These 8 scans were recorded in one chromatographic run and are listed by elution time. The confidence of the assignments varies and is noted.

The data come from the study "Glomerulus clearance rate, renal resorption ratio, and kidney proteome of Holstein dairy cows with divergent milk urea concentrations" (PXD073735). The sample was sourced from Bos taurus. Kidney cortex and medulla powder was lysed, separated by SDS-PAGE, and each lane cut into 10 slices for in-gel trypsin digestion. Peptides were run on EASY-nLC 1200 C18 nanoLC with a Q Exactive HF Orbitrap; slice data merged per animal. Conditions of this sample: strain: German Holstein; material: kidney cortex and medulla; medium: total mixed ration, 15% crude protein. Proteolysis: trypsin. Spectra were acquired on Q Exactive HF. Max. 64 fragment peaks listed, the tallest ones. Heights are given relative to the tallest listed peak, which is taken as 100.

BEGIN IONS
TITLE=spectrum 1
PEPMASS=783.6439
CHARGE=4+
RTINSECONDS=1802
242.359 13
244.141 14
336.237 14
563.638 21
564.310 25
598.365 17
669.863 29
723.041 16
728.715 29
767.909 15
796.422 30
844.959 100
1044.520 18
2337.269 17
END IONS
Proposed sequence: YGGNVGSQPSPPATEPGPVPSSPSREPPTKR picked at isotope +1 - 55% or other - 45%
Precursor neutral mass: 3130.546 Da (M+1 peak)
Marked peaks: 244.141 [int(SR)]; 563.638 [y16+++]; 598.365 [y5]; 669.863 [y12++]; 728.715 [y21+++]; 767.909 [y14++]; 796.422 [y15++]; 844.959 [y16++]

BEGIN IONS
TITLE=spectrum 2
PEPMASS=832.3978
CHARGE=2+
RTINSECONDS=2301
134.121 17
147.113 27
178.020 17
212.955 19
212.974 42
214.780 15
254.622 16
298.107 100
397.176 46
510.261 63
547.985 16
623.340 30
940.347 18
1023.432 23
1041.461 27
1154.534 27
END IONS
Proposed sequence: SEHATEGETVILVC[Trioxidation]K - 35% or other - 65%
Precursor neutral mass: 1662.781 Da
Marked peaks: 147.113 [y1]; 298.107 [y2]; 397.176 [y3]; 510.261 [y4]; 623.340 [y5]; 1023.432 [b10-H2O]; 1041.461 [b10]; 1154.534 [b11]

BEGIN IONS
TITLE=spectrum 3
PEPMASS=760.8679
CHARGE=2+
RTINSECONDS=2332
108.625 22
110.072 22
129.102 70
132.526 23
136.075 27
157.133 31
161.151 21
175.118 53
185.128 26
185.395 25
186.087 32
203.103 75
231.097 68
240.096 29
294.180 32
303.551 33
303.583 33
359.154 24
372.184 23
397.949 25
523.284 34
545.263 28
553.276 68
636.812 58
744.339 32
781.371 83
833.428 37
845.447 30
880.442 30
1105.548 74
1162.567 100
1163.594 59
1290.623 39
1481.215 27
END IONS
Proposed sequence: none found
Precursor neutral mass: 1519.721 Da

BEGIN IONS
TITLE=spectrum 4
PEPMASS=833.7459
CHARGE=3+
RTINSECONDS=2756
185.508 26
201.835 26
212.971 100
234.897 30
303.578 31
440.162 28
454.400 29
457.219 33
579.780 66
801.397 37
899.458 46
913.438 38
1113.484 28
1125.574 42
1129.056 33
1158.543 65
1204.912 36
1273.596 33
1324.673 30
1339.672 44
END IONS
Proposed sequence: AREDEAQLLVVDPETDEHFKR picked at isotope +2 - 60% or other - 40%
Precursor neutral mass: 2498.216 Da (M+2 peak)
Marked peaks: 457.219 [b8++]; 579.780 [y9++]; 913.438 [b8]; 1125.574 [b10]; 1158.543 [y9]; 1273.596 [y10]; 1339.672 [b12]

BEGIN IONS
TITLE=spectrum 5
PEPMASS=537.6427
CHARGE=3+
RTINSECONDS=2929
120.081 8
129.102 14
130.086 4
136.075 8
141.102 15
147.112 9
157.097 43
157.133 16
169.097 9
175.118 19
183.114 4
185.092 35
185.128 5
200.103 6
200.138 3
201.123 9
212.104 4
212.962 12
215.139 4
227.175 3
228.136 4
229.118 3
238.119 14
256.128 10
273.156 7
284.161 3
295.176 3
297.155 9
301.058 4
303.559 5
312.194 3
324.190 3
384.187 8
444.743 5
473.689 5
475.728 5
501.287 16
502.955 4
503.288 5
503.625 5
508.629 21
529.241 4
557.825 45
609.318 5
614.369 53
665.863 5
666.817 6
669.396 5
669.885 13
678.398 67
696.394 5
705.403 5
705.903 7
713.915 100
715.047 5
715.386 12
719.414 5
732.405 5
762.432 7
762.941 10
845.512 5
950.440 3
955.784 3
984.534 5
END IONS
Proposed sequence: SPAQILLRW[Oxidation]QVQR - 70% or other - 30%
Precursor neutral mass: 1609.906 Da
Marked peaks: 141.102 [int(PA-CO)]; 157.097 [a2]; 169.097 [int(PA)]; 175.118 [y1]; 185.092 [b2]; 200.103 [int(AQ)]; 227.175 [int(IL)]; 228.136 [a3]; 238.119 [b3-H2O]; 256.128 [b3]; 297.155 [int(PAQ)]; 384.187 [b4]; 444.743 [y6++]; 501.287 [y7++]; 508.629 [y12+++]; 557.825 [y8++]; 614.369 [y9++]; 669.885 [y10-NH3++]; 678.398 [y10++]; 705.403 [y11-NH3++]; 705.903 [y11-NH3++ iso1]; 713.915 [y11++]; 984.534 [y7-NH3]

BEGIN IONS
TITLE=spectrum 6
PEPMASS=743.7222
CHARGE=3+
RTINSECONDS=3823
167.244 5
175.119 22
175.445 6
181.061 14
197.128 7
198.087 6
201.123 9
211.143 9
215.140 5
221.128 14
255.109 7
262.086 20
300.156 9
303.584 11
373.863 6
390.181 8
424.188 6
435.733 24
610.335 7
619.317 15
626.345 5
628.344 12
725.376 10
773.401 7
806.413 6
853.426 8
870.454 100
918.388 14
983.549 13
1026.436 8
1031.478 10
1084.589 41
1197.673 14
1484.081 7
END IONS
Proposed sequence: NM[Oxidation]GVNSGLELITLPYGHQLR picked at isotope +1 - 90%
Bonds covered: 9 of 19
Precursor neutral mass: 2228.145 Da (M+1 peak)
Marked peaks: 175.119 [y1]; 197.128 [int(IT-H2O)]; 198.087 [b2-CH4SO]; 211.143 [int(LP)]; 215.140 [int(IT)]; 255.109 [b3-CH4SO]; 262.086 [b2]; 300.156 [int(GLE)]; 435.733 [y7++]; 610.335 [y5]; 773.401 [y6]; 853.426 [y7-NH3]; 870.454 [y7]; 918.388 [b9]; 983.549 [y8]; 1031.478 [b10]; 1084.589 [y9]; 1197.673 [y10]

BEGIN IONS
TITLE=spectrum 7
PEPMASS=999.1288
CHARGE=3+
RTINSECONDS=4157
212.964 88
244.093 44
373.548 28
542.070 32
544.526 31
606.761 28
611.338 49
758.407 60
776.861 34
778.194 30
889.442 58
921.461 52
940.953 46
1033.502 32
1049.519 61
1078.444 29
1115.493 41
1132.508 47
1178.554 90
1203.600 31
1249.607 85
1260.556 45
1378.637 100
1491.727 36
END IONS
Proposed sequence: QDADGQM[Oxidation]KELQDQLEAEQYFSTLYK picked at isotope +1 - 90%
Bonds covered: 11 of 24
Precursor neutral mass: 2994.365 Da (M+1 peak)
Marked peaks: 244.093 [b2]; 611.338 [y5]; 758.407 [y6]; 921.461 [y7]; 1049.519 [y8]; 1132.508 [b10]; 1178.554 [y9]; 1249.607 [y10]; 1260.556 [b11]; 1378.637 [y11]; 1491.727 [y12]

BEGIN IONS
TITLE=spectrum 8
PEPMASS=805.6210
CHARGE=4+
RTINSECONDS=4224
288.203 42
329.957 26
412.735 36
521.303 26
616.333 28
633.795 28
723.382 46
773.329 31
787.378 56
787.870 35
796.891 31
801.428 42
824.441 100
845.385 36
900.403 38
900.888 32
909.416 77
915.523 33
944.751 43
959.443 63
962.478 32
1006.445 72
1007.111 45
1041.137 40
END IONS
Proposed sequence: VTWDDRWINDVEDSYGQQWTYEQRK picked at isotope +2 - 80% or other - 20%
Precursor neutral mass: 3218.455 Da (M+2 peak)
Marked peaks: 723.382 [y5]; 787.378 [y12++]; 824.441 [y6]; 900.403 [y14-H2O++]; 909.416 [y14++]; 959.443 [b7]